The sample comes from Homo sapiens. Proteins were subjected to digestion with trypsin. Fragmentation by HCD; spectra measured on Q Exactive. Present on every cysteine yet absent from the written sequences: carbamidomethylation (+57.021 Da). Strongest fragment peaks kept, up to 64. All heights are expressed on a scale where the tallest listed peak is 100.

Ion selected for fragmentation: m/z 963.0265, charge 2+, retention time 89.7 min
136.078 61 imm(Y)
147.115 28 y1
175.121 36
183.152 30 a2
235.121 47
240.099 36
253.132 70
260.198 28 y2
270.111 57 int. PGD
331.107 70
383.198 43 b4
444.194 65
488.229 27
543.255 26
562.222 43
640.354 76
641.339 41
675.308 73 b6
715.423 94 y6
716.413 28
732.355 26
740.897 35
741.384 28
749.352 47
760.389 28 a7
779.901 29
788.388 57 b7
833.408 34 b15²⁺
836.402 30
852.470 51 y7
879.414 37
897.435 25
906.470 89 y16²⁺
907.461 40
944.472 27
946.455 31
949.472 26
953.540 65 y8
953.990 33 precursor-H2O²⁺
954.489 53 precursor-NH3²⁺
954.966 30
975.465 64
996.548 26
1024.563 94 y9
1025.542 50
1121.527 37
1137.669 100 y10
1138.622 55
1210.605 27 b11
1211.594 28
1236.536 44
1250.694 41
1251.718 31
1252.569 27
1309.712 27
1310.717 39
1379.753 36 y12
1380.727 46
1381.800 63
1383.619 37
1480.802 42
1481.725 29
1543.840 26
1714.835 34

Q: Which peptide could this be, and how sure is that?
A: LPGDYEILATHPTWALK (confidence 0.99)

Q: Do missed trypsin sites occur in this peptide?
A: It has none.

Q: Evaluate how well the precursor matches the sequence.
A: The m/z calculates to 963.0120, so the error is +15.1 ppm.

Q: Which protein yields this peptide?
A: BOS complex subunit NOMO1 (NOMO1, Q15155), residues 177 to 193 (other genes whose proteins hold it: 2).

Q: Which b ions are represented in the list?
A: b4, b6, b7, b11 and b15.